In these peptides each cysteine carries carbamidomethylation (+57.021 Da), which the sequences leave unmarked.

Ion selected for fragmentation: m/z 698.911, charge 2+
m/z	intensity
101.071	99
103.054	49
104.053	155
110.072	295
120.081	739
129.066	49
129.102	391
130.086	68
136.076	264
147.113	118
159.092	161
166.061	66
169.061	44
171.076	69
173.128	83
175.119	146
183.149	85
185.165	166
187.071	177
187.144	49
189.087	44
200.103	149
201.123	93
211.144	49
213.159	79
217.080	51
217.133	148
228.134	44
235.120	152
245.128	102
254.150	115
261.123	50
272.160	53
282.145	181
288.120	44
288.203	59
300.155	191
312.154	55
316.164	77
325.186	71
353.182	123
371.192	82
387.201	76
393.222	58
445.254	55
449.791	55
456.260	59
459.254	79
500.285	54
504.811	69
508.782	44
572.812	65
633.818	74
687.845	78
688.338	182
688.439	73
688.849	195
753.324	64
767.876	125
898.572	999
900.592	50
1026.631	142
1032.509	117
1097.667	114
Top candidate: EGIAQPISLSLLR 0.99
Molecular formula: C62H109N17O19 | Calculated mass: 1395.8086 Da | Matched intensity: 32% | Cleavages seen: 7 of 12 | Protein's organism: Nematostella vectensis | Order not shown by the fragments: E1-G2, P6-I7, S8-L11
Annotation: 175.119 is y_1 +R; 288.203 is y_2 +L; 688.439 is y_6; 898.572 is y_8 +PI; 449.791 is y_8++; 1026.631 is y_9 +Q; 1097.667 is y_10 +A; 187.071 is b_2 +EG; 300.155 is b_3 +I; 371.192 is b_4 +A; 504.811 is y_9-H2O++; 169.061 is b_2-H2O; 282.145 is b_3-H2O; 353.182 is b_4-H2O; 272.160 is a_3; 101.071 is immonium Q

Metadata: Origin (species): Nematostella vectensis. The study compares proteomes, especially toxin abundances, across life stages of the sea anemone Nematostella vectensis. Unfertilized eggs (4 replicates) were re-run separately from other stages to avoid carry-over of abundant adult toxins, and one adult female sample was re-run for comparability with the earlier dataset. Protease for the digest: trypsin. Instrument used: Q Exactive. Fragmentation used: HCD.